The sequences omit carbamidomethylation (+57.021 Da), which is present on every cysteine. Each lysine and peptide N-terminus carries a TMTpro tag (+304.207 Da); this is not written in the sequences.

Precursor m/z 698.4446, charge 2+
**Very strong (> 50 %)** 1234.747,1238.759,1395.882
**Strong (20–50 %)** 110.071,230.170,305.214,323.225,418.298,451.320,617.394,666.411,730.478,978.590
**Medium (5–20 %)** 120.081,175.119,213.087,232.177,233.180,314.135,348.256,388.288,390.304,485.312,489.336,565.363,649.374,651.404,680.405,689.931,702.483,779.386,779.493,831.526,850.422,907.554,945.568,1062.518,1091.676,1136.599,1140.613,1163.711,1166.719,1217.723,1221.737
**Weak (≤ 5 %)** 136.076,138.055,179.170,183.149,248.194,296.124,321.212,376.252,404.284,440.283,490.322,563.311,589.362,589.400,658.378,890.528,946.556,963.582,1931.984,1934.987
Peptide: LAQITNK [99%]
PTMs: only the fixed ones; Chemical formula: C50[13C]14H112N12[15N]4O17; Calculated monoisotopic mass: 1394.8742 Da; Mass error: +0.3 ppm; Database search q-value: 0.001; Order taken from the database: none
Ion assignments:
y1+: 451.32
y2+: 565.36
y3+: 666.41
y4+: 779.49
y5+: 907.55
y6+: 978.59
b1+: 418.30
b2+: 489.34
b3+: 617.39
b4+: 730.48
b5+: 831.53
b6+: 945.57
y5-NH3+: 890.53
a1+: 390.30
a3+: 589.40
a4+: 702.48
precursor-NH3++: 689.93
precursor+: 1395.88
intact tag: 305.21

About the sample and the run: Species: Rattus norvegicus. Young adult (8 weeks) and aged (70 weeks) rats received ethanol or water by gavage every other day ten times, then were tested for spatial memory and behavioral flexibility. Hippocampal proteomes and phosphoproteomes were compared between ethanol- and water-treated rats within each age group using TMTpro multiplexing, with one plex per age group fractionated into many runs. The sample: material: hippocampus; time: aged (70 weeks old at start); tmt mix: ethanol gavage and water gavage rats; fraction: 16. Enzymatic digestion was performed using trypsin. The instrument used was Q Exactive HF.